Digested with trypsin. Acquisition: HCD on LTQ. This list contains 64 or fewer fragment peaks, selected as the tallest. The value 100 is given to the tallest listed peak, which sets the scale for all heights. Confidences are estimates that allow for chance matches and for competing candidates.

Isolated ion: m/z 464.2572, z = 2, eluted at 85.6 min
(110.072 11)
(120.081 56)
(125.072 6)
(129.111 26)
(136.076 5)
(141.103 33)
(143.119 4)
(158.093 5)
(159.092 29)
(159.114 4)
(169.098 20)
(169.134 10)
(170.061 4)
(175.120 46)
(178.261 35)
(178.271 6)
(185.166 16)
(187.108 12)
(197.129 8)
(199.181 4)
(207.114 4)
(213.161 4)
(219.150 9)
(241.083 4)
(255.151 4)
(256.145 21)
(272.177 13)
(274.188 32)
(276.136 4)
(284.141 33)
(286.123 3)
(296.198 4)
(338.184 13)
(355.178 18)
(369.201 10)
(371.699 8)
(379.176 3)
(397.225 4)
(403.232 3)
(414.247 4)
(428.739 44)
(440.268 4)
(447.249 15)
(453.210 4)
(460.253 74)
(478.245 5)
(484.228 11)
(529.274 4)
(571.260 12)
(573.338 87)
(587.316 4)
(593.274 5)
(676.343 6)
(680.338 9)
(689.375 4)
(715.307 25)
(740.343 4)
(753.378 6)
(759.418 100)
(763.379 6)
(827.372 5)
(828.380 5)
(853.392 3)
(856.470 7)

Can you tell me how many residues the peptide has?
Peptide length = 8 residues.

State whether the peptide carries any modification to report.
None.

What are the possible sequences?
APWIGEVR - 99%

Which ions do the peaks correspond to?
759.418 (y6), 573.338 (y5), 460.253 (y4), 175.120 (y1), 428.739 (y7++), 141.103 (a2), 284.141 (int PW), 274.188 (y2), 159.092 (imm. W), 256.145 (int PW-CO), 169.098 (b2), 355.178 (b3), 371.699 (y6-NH3++), 856.470 (y7), 158.093 (y1-NH3), 397.225 (int PWI), 403.232 (y3)

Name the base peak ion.
The signal at m/z 759.418 corresponds to y6, namely the last 6 residues (WIGEVR), charge 1+.